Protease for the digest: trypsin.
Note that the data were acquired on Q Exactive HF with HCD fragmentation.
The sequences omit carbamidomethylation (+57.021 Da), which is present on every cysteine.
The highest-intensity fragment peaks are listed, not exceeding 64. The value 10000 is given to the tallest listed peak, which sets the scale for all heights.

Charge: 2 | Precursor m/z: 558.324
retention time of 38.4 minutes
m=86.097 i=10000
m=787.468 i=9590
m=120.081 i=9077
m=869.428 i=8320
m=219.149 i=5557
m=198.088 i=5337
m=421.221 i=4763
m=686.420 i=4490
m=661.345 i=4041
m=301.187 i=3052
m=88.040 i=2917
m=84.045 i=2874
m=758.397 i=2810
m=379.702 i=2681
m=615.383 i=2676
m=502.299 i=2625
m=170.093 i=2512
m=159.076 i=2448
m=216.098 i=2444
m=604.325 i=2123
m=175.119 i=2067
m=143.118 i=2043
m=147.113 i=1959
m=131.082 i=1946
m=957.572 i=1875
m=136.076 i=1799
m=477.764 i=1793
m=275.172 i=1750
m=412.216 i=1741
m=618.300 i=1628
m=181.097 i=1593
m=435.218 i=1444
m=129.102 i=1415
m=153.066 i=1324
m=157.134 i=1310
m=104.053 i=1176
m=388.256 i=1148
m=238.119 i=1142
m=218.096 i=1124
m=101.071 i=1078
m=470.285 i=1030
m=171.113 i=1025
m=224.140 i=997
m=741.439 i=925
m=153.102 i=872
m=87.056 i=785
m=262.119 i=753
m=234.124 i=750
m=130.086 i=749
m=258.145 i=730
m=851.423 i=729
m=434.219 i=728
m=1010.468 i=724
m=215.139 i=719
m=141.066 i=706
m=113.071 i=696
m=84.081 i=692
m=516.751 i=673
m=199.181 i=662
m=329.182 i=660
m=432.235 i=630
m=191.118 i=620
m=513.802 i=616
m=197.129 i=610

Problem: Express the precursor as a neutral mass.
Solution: Taking the proton mass 1.00728 off the m/z and then multiplying by 2 gives 1114.633 Da.

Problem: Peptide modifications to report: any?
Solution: Modifications to report: none.

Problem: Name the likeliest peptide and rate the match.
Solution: ASGLTAINLGAK
Reliability: 99%

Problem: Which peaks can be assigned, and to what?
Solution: 147.113 = y1, 275.172 = y3, 388.256 = y4, 502.299 = y5, 615.383 = y6, 686.420 = y7, 787.468 = y8, 957.572 = y10, 159.076 = b2, 216.098 = b3, 329.182 = b4, 129.102 = y1-H2O, 130.086 = y1-NH3, 258.145 = y3-NH3, 470.285 = y10-H2O(2+), 513.802 = y11-H2O(2+), 141.066 = b2-H2O, 198.088 = b3-H2O, 412.216 = b5-H2O, 131.082 = a2, 301.187 = a4, 84.081 = imm K-NH3, 86.097 = imm L/I, 87.056 = imm N

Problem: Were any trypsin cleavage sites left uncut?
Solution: No missed sites.